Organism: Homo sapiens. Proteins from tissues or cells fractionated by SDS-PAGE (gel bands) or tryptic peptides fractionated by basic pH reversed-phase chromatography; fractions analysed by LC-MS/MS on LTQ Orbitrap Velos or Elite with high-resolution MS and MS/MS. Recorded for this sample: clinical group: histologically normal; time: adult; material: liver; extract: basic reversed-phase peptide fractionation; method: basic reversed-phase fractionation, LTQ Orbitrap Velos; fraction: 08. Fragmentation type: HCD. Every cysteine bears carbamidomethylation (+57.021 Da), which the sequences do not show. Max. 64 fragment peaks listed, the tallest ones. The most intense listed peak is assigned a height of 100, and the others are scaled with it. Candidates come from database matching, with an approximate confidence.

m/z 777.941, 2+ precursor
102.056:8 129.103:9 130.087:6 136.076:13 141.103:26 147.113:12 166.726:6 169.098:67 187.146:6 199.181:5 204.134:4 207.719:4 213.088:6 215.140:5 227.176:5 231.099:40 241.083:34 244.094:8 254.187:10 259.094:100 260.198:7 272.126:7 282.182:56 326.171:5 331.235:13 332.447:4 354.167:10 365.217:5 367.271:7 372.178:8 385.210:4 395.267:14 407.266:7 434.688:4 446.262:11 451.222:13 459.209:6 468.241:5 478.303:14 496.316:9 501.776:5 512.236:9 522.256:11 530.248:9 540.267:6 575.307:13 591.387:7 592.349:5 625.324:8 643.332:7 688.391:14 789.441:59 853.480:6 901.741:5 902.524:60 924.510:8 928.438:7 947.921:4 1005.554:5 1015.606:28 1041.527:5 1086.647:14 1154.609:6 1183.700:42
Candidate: EELPAIITIEDAIK (firm, 99%)
Modified residues: none
Intensity explained: 78%
From protein: Xanthine dehydrogenase/oxidase (XDH, P47989)
Residues: 691-704
Species: Homo sapiens
Order not fixed by the main ion series: none
Annotation: a1 (102.056); y1-H2O (129.103); y1-NH3 (130.087); internal-PA-CO (141.103); y1 (147.113); internal-PA (169.098); internal-IT-CO (187.146); internal-II-CO (199.181); internal-IT (215.140); internal-II (227.176); a2 (231.099); b2-H2O (241.083); b2 (259.094); y2 (260.198); internal-LPA (282.182); y3 (331.235); b3-H2O (354.167); b3 (372.178); internal-LPAI (395.267); y4 (446.262); b4-H2O (451.222); internal-TIED (459.209); internal-PAIIT (496.316); b5-H2O (522.256); b5 (540.267); y5 (575.307); y11++ (592.349); y6 (688.391); y7 (789.441); y8 (902.524); y9 (1015.606); y10 (1086.647); y11 (1183.700)